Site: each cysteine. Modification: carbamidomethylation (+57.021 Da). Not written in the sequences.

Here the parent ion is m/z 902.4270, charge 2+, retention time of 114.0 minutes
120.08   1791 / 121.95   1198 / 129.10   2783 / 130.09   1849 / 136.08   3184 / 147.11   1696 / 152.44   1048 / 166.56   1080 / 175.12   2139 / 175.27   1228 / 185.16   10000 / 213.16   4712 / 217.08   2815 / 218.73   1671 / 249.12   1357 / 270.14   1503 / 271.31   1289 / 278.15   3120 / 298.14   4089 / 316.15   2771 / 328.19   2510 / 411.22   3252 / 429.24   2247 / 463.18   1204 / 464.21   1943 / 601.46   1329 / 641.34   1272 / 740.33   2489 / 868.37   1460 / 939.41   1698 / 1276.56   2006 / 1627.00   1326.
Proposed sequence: LVDTVSSYAQFEADMK (prob. 99%)
Modifications: none; Chemical formula: C79H122N18O28S; Monoisotopic mass: 1802.8397 Da; Mass error: -0.1 ppm; Intensity explained: 76%; Cleavages seen: 10 of 15; Source protein: Protease IV (Signal peptide peptidase) (sppA, B4EXT2); Organism: Proteus mirabilis; Neutral mass: 1802.839 Da; Residues the ladder does not order: L1-V2, S6-Y8, F11-E12, A13-D14
Peak identities:
147.11,y1
278.15,y2
464.21,y4
740.33,y6
868.37,y7
939.41,y8
1276.56,y11
213.16,b2
328.19,b3
429.24,b4
129.10,y1-H2O
130.09,y1-NH3
411.22,b4-H2O
185.16,a2
217.08,internal DT
298.14,internal VDT-H2O
316.15,internal VDT
120.08,imm. F
136.08,imm. Y

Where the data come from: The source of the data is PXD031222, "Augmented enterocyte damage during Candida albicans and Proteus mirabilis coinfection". Species listed for the study: Candida albicans and Proteus mirabilis HI4320. Recorded for this sample: strain: HI4320; medium: KBM cell culture medium; treatment: none (unconditioned medium); time: 5 h. The protease here was trypsin. MS used: Q Exactive HF.